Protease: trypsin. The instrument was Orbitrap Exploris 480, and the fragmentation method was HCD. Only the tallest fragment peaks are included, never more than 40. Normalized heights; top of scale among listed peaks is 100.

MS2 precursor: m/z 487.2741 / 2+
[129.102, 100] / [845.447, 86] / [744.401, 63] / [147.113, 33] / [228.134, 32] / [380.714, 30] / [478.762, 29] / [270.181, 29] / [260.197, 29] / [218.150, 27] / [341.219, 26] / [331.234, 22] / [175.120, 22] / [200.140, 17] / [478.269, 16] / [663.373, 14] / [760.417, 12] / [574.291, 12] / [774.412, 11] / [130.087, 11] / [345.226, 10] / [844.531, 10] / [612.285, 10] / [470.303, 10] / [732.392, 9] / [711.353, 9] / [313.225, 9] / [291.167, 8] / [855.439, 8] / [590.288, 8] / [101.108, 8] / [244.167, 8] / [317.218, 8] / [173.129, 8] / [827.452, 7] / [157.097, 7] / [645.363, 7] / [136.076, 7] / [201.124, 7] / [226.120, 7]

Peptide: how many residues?
The peptide has 9 residues.

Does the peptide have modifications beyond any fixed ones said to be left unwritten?
The answer is no.

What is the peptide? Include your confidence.
KTGLNDAVR 99%

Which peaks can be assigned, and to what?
{"a1": 101.108, "y1": 175.120, "y3": 345.226, "precursor-18^2": 478.269, "precursor-17^2": 478.762, "y5": 574.291, "y7": 744.401, "y8-18": 827.452, "y8": 845.447}

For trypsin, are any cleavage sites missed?
1, after K1.